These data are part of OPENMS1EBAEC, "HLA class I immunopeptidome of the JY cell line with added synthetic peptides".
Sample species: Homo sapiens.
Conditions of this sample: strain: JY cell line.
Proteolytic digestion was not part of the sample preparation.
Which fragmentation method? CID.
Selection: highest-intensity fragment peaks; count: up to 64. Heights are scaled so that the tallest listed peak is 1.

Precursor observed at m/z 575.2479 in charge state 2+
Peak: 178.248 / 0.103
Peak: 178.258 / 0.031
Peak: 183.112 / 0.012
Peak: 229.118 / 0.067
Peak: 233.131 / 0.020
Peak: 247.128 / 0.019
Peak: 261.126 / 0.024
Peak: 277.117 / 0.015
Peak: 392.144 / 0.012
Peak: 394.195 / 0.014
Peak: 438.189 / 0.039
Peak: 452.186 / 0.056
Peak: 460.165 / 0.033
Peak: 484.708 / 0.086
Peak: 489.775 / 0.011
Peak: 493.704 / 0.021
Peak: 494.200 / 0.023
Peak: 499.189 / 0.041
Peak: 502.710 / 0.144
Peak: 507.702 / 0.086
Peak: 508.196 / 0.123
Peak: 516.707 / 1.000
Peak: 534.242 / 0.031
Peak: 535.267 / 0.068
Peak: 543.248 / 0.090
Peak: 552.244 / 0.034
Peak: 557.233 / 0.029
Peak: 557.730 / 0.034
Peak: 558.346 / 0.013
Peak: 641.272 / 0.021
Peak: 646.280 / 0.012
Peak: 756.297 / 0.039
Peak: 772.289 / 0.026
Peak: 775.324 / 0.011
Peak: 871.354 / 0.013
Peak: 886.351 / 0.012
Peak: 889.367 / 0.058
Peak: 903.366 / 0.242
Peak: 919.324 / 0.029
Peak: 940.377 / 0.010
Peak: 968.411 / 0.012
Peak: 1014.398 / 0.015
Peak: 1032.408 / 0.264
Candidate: M[Oxidation]LNEHDFEV
Confidence: 99%
Modified residues: oxidation on M1
Monoisotopic mass: 1148.4808 Da
Intensity explained: 73%
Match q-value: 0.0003
Source protein: Breast cancer type 1 susceptibility protein (BRCA1, P38398)
Protein positions: 1728-1736
Residues the ladder does not order: M1-L2
Fragment matches: b8++ (516.707), b8+ (1032.408), b7+ (903.366), b8-NH3++ (508.196), precursor-CH4SO++ (543.248), b8-H2O++ (507.702), y2-H2O+ (229.118), y7+ (889.367), b7++ (452.186), b6+ (756.297), b2+ (261.126), b5+ (641.272), a2+ (233.131), y2+ (247.128), internal FE (277.117), b8-H2O+ (1014.398), y3+ (394.195), y7-H2O+ (871.354), y5+ (646.280), internal DFE (392.144), b8-CH4SO+ (968.411), y6+ (775.324)